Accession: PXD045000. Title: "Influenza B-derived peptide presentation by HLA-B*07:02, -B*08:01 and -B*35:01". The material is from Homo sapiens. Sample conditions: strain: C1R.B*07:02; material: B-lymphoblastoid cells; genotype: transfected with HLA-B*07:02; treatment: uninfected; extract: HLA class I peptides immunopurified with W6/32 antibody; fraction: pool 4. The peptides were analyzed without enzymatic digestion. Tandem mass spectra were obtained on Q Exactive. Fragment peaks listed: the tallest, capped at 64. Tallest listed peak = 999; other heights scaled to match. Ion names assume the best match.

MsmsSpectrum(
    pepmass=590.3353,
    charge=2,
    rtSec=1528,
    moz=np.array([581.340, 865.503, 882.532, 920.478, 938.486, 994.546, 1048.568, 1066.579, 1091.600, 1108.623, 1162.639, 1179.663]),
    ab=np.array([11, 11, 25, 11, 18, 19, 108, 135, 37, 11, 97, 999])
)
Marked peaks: 882.53 [y6], 1108.62 [y8 +PE], 920.48 [b7], 1048.57 [b8 +K], 865.50 [y6-NH3], 994.55 [y7-NH3], 1091.60 [y8-NH3], 581.34 [p-H2O++], 1179.66 [p]
Proposed sequence: APEYFRRKL
Confidence: 99%
PTMs: none
Molecular formula: C55H86N16O13
Precursor mass error: +0.0 ppm
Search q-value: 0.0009
Protein's organism: Homo sapiens
Precursor neutral mass: 1178.656 Da
Residues the ladder does not order: P2-E3, Y4-R7